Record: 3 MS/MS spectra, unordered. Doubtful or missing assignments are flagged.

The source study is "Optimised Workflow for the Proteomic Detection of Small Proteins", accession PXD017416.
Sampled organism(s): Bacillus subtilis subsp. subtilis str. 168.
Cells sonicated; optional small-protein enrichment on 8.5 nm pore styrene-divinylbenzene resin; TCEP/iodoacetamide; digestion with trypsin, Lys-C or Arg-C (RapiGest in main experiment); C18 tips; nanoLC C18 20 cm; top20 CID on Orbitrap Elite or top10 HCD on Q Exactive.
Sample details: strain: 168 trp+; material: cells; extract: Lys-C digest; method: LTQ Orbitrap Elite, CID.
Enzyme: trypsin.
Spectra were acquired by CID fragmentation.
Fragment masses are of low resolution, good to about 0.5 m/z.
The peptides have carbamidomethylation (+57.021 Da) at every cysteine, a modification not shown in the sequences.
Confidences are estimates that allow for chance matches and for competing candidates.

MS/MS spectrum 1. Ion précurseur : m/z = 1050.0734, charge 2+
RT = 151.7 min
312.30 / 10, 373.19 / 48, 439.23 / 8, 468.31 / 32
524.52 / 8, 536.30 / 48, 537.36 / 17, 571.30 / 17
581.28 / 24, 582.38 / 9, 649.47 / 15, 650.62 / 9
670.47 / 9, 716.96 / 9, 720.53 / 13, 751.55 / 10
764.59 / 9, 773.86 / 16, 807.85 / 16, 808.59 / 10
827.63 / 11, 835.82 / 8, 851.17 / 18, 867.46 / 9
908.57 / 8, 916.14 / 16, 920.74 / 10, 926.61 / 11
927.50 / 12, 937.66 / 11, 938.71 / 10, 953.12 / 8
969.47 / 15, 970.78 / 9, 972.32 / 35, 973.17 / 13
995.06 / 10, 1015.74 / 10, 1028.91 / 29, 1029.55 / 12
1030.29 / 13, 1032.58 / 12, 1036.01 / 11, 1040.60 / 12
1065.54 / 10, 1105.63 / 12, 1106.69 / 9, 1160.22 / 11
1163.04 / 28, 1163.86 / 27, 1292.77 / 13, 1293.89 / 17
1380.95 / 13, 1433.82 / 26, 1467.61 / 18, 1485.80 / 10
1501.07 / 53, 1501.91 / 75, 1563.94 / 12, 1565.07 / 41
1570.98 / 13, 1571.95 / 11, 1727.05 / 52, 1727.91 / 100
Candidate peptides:
* [Carbamyl]-IIESLPQLGGQLSALYPEK [good]
Peak identities:
ion	m/z
y3+	373.19
y4+	536.30
y5+	649.47
y6+	720.53
y10+	1105.63
y14+	1501.07
y16++	851.17
y18++	972.32
b8+	937.66
b12+	1292.77
b15+	1563.94
b16+	1727.05
b4-H2O+	468.31
b14-NH3+	1433.82
a5+	571.30
y8+ or b8-NH3+	920.74
y4+ iso1	537.36
y10+ iso1	1106.69

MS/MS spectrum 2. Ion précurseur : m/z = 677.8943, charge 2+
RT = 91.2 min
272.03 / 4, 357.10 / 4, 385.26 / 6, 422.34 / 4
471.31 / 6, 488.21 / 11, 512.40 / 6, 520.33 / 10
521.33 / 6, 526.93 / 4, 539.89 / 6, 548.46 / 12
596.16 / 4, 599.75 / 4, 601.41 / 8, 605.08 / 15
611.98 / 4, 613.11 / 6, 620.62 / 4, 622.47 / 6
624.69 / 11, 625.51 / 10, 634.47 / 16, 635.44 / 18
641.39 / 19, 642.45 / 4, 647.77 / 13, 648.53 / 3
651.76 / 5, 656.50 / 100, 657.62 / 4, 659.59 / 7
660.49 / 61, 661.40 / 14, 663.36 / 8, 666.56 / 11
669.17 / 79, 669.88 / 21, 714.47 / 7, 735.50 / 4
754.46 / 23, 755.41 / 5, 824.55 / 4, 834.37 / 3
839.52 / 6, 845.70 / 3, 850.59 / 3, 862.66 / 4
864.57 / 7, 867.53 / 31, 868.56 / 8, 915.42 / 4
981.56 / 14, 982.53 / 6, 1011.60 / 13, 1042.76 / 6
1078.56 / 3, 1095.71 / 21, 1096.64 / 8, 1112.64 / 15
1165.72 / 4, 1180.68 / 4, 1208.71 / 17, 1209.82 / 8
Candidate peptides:
* [Carbamyl]-IRAQELINNLK [fair]
Peak identities:
ion	m/z
y4+	488.21
y5+	601.41
y6+	714.47
y7++	422.34
y9+	1042.76
b4+	512.40
b5+	641.39
b6+	754.46
b7+	867.53
b8+	981.56
b9+	1095.71
b9++	548.46
b10+	1208.71
b10++	605.08
y4-NH3+	471.31
b7-NH3+	850.59
b9-NH3+	1078.56
a7+	839.52
precursor-H2O++	669.17
b5+ iso1	642.45
b6+ iso1	755.41
b7+ iso1	868.56
b8+ iso1	982.53
b9+ iso1	1096.64
b10+ iso1	1209.82

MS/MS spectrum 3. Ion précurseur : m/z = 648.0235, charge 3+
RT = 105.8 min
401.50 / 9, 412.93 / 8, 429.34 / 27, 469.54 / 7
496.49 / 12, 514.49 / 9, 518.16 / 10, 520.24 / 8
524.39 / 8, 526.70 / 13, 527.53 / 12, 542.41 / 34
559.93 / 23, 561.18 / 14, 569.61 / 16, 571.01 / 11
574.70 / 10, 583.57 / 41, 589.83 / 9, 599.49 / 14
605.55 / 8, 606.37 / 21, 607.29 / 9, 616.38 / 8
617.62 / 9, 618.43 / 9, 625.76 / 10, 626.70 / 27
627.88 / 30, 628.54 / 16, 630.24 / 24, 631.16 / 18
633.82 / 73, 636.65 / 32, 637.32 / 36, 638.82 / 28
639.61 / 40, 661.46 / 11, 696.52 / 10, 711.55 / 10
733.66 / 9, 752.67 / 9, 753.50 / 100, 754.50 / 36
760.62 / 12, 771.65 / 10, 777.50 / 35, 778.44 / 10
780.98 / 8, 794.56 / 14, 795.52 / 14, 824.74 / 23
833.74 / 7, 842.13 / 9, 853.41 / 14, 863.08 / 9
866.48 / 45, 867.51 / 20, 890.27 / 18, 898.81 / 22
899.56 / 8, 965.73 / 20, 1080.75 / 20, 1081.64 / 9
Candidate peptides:
* IRAQELINNLK[Carbamyl]EQMAK [good]
Peak identities:
ion	m/z
y5+	606.37
y6+	777.50
y9++	559.93
y10++	616.38
b4+	469.54
b6+	711.55
b7+	824.74
b7++	412.93
b10++	583.57
b12++	733.66
b14++	863.08
b15++	898.81
y5+ iso1	607.29
y6+ iso1	778.44